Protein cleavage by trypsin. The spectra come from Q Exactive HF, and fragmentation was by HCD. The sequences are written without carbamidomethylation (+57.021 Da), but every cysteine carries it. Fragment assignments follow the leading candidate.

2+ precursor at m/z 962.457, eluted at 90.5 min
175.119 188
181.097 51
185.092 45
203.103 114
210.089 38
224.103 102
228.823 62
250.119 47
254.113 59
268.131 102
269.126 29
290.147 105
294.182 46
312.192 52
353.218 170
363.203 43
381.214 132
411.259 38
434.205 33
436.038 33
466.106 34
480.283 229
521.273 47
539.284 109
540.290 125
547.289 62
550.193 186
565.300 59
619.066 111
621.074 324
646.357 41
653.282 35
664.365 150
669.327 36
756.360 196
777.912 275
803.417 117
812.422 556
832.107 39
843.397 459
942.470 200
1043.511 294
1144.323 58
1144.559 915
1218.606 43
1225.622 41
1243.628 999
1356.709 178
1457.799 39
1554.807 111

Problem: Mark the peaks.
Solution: 175.119 -> y1; 290.147 -> y2; 540.290 -> y4; 669.327 -> y5; 756.360 -> y6; 843.397 -> y7; 942.470 -> y8; 1043.511 -> y9; 1144.559 -> y10; 1243.628 -> y11; 1356.709 -> y12; 1554.807 -> y14; 777.912 -> y14 2+; 203.103 -> b2; 1225.622 -> y11-H2O; 812.422 -> y15-H3PO4 2+; 185.092 -> b2-H2O; 550.193 -> b5-H2O; 294.182 -> PTI-H2O internal; 312.192 -> PTI internal; 411.259 -> PTIV internal

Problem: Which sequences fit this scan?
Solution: TTS[Phospho]PTIVTTVSSEHLDR - very high

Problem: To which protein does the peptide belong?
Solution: AO13 ankyrin (unc-44, Q17343), residues 5489 to 5505.

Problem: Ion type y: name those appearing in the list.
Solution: y1, y2, y4, y5, y6, y7, y8, y9, y10, y11, y12 and y14.

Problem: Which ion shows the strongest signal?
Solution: For m/z 1243.628, the assignment is y11: the last 11 residues (VTTVSSEHLDR), charge 1+.

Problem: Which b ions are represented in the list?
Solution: b2.